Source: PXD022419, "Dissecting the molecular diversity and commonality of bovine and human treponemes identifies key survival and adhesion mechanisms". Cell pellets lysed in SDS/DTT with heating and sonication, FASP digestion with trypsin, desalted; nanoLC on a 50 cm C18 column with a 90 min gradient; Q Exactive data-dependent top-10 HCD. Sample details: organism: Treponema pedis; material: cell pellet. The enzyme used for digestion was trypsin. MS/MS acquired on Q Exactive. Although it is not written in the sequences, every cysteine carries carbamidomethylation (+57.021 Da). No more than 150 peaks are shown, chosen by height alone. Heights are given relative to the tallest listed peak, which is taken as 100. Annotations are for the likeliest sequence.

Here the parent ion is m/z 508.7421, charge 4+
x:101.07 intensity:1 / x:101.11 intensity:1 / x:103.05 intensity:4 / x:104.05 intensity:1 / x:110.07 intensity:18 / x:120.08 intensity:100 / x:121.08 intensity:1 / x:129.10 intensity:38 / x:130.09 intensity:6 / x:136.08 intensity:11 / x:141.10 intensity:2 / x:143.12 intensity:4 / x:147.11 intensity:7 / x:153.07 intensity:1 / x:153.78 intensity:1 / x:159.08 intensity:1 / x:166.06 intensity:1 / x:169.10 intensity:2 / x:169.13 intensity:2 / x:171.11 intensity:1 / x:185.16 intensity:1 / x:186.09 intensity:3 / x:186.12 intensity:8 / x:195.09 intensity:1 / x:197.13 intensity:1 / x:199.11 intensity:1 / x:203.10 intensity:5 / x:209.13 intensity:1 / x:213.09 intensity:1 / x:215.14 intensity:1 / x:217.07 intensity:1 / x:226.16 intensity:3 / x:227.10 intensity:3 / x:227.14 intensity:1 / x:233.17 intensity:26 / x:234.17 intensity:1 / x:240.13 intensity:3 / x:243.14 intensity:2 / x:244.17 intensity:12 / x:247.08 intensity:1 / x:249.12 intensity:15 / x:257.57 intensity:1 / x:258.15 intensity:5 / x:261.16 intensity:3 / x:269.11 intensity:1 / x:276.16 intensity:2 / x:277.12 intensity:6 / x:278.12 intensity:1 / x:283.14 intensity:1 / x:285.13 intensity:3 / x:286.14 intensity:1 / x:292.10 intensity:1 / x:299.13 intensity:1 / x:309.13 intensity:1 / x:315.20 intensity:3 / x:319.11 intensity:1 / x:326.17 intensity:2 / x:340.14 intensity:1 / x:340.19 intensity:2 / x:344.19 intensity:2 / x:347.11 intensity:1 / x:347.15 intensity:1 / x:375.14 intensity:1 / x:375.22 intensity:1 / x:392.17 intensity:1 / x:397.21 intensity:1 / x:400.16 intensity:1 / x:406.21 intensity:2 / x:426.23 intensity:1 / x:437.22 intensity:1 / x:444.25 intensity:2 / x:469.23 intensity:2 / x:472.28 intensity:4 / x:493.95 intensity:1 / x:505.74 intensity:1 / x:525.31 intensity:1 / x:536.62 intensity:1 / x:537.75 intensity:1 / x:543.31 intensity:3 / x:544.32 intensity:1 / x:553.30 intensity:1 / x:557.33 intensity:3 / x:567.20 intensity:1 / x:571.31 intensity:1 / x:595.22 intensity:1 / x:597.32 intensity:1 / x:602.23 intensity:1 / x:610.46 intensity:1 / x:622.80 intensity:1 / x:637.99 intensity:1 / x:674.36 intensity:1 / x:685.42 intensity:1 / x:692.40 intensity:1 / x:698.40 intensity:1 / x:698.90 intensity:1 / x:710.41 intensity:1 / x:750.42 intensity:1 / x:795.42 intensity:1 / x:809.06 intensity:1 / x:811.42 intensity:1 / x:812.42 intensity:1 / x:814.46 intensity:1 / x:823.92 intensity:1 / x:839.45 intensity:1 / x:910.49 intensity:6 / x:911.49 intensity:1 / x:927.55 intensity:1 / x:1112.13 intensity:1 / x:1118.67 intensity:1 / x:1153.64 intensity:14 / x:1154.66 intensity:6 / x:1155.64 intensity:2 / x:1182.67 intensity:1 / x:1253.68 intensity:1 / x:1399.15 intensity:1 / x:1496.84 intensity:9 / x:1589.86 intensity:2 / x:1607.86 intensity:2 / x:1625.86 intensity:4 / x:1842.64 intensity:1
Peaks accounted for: y1 +K = 147.11, y2 +E = 276.16, y3 +V = 375.22, y4 +P = 472.28, y5 +A = 543.31, y6 +M = 674.36, y7 +H = 811.42, y7²⁺ = 406.21, y1-H2O = 129.10, y1-NH3 = 130.09, y2-H2O = 258.15, y5-H2O = 525.31, y7-H2O²⁺ = 397.21, b4-CH4SO = 392.17, int. AP-CO = 141.10, int. GL-CO = 143.12, int. AP = 169.10, int. PV-CO = 169.13, int. GL = 171.11, int. GH = 195.09, int. PV = 197.13, int. HM = 269.11, int. FH = 285.13, int. GID = 286.14, int. NGH = 309.13, int. PVE = 326.17, int. HMA = 340.14, int. DFH = 400.16, imm. K = 101.11, imm. M = 104.05, imm. H = 110.07, imm. F = 120.08, imm. Y = 136.08, imm. F 13C = 121.08, y5 13C = 544.32
ID: M(+15.99)NGHYGLGIDFHMAPVEK
Probability: 90%
Other possibilities: nothing close
Formula: C90H134N24O26S2; Share of listed intensity explained: 54%; Bond coverage: 7 of 17; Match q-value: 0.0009; Protein match: Major outer sheath protein (TPE_2758, S5ZXI9); Precursor neutral mass: 2030.939 Da; Order not shown by the fragments: M1-F11